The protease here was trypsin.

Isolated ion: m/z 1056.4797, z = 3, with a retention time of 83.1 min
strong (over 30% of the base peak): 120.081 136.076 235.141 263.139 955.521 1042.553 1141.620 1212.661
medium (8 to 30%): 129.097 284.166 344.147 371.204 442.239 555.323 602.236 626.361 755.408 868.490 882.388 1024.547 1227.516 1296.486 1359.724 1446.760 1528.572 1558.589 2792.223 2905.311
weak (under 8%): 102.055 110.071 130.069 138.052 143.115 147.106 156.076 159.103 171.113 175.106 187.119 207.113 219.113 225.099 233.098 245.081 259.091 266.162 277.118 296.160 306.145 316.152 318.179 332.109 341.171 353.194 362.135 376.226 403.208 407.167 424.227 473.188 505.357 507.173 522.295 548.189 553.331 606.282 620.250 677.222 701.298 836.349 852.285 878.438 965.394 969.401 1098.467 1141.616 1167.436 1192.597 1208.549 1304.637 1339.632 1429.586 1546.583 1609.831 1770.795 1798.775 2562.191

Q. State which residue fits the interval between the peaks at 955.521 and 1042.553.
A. The step is 87.032; serine (S) has residue mass 87.032 and matches it.

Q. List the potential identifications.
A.
* YVLN[Deamidated]DFESEESDEYSFAVSSLEALASHK: 95%

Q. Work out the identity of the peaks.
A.
* 102.055 = immonium E
* 110.071 = immonium H
* 120.081 = immonium F
* 136.076 = immonium Y
* 171.113 = internal AV
* 219.113 = internal FA
* 225.099 = internal SH
* 235.141 = a2
* 259.091 = internal EE
* 263.139 = b2
* 266.162 = y2-H2O
* 277.118 = internal FE
* 306.145 = internal SFA
* 318.179 = internal FAV
* 332.109 = internal ESD
* 344.147 = internal LN[Deamidated]D
* 353.194 = y3-H2O
* 371.204 = y3
* 376.226 = b3
* 424.227 = y4-H2O
* 442.239 = y4
* 507.173 = internal N[Deamidated]DFE
* 555.323 = y5
* 606.282 = b5
* 626.361 = y6
* 755.408 = y7
* 868.490 = y8
* 882.388 = b7
* 955.521 = y9
* 1024.547 = y10-H2O
* 1042.553 = y10
* 1098.467 = b9
* 1141.620 = y11
* 1212.661 = y12
* 1227.516 = b10
* 1359.724 = y13
* 1429.586 = b12
* 1446.760 = y14
* 1558.589 = b13
* 1609.831 = y15
* 2562.191 = y23
* 2792.223 = y25
* 2905.311 = y26

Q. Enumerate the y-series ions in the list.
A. y3, y4, y5, y6, y7, y8, y9, y10, y11, y12, y13, y14, y15, y23, y25 and y26.

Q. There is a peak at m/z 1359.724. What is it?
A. mz=1359.724; ion=y13; description=the last 13 residues (FAVSSLEALASHK), charge 1+

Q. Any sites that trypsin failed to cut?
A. None present.

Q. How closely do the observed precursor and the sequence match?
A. That is an error of +1.0 ppm, since the calculated m/z is 1056.4787.